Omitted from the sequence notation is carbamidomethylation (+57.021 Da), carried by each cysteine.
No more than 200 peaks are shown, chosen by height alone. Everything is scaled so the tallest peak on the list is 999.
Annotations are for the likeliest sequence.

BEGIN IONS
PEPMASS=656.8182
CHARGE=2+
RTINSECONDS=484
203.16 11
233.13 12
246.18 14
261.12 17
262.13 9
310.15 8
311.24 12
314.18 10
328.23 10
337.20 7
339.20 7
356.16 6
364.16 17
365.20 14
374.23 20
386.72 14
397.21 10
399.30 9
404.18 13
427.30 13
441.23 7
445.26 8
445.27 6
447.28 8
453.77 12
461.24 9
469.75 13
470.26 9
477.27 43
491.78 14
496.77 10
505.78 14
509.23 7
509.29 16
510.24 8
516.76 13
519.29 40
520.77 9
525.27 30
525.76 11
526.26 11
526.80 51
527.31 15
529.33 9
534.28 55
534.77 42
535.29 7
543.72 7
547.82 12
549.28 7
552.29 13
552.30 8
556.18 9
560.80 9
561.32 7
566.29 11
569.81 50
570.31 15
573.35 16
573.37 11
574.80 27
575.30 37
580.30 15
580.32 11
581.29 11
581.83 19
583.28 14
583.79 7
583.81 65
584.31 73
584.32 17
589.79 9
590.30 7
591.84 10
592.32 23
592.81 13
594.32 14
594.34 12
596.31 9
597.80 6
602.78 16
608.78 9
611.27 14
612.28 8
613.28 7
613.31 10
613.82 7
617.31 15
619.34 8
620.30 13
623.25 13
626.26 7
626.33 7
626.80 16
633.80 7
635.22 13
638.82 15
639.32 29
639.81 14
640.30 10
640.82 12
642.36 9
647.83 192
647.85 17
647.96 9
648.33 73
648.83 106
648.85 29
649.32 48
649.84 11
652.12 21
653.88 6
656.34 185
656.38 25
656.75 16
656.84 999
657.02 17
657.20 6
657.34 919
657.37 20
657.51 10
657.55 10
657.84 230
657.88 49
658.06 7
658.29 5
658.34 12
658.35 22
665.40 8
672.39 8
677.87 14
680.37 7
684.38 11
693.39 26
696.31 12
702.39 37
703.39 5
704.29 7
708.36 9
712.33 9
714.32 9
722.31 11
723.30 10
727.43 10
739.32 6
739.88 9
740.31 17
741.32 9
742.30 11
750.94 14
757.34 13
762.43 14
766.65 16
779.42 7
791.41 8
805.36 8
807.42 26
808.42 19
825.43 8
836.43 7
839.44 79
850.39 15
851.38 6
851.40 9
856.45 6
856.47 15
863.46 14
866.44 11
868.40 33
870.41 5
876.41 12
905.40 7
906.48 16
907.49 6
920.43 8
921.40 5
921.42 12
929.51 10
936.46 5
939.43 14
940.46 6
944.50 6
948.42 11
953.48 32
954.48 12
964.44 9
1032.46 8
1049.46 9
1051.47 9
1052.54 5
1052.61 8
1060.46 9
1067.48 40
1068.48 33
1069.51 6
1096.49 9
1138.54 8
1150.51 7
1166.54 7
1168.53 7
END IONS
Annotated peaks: 246.18 [y2]; 374.23 [y3]; 445.26 [y4]; 573.35 [y5]; 702.39 [y6]; 839.44 [y7]; 953.48 [y8]; 477.27 [y8²⁺]; 526.80 [y9²⁺]; 592.32 [y10²⁺]; 261.12 [b2]; 611.27 [b5]; 740.31 [b6]; 868.40 [b7]; 939.43 [b8]; 1067.48 [b9]; 534.28 [b9²⁺]; 583.81 [b10²⁺]; 684.38 [y6-H2O]; 722.31 [b6-H2O]; 850.39 [b7-H2O]; 921.42 [b8-H2O]; 1049.46 [b9-H2O]; 233.13 [a2]; 647.83 [p-H2O²⁺]; 703.39 [y6 iso1]; 741.32 [b6 iso1]; 851.38 [b7-H2O iso1]; 940.46 [b8 iso1]; 954.48 [y8 iso1]; 1068.48 [b9 iso1]
Leading candidate: EMVNHEKAQVQ
Certainty: 0.99
Mods: none
Precursor mass error: -1.7 ppm
Bond coverage: 10 of 10
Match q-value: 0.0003
Protein: Neurofilament medium polypeptide (NEFM, P07197)
Species: Homo sapiens
Precursor neutral mass: 1311.622 Da

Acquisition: The analysed material came from Homo sapiens. Retina homogenised, reduced/alkylated, in-solution digestion with trypsin, chymotrypsin or LysC+AspN; Evosep One C18 (30 samples/day), timsTOF Pro 2, positive mode dda-PASEF. Recorded for this sample: material: neural retina; clinical group: healthy (no visual impairment). Proteins were proteolysed with chymotrypsin. The experiment used timsTOF Pro 2 as its mass spectrometer. Fragment masses are of low resolution, good to about 0.5 m/z.